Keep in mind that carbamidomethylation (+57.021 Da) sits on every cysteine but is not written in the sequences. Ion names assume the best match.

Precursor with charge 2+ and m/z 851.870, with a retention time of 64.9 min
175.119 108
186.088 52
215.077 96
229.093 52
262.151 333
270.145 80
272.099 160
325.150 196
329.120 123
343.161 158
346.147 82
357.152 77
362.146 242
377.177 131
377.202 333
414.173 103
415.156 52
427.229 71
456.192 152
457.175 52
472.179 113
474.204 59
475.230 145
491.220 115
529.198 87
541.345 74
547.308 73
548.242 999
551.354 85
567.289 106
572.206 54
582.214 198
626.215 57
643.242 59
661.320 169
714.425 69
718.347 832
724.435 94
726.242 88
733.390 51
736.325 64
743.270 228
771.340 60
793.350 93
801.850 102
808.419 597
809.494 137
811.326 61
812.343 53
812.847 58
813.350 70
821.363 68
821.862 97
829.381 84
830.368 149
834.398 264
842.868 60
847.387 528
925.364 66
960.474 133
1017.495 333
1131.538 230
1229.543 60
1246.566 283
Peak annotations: y1 +R = 175.119, y2 +S = 262.151, y3 +D = 377.177, y4 +N = 491.220, y5 +G = 548.242, y6 +L = 661.320, y7 +G = 718.347, y8 +E = 847.387, y9 +L = 960.474, y10 +G = 1017.495, y11 +N = 1131.538, y12 +D = 1246.566, b3 +(+43.01)-GGG = 215.077, b4 +G = 272.099, b5 +G = 329.120, b6 +Q = 457.175, b7 +D = 572.206, b9 +NG = 743.270, y8-H2O = 829.381, y8-NH3 = 830.368, y12-NH3 = 1229.543, y15-NH3++ = 736.325, y17-NH3++ = 793.350, b9-NH3 = 726.242, p-H2O++ = 842.868, internal GQ = 186.088, internal GGGG = 229.093, internal GQDN = 415.156
Putative peptide: (+43.01)-GGGGGQDNGLEGLGNDSR
Chance of being right: 99%
Molecular formula: C64H103N25O30
Monoisotopic mass: 1701.7303 Da
Explained intensity: 56%
Organism: Homo sapiens

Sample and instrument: This one is from Homo sapiens. The sample: material: cells; strain: 143B.TK- and its rho0 derivative (mixed); method: SILAC labelling, Q Exactive; silac mix: rho0 cells versus parental 143B.TK- cells. For digestion, trypsin was used. How were the ions fragmented? By HCD.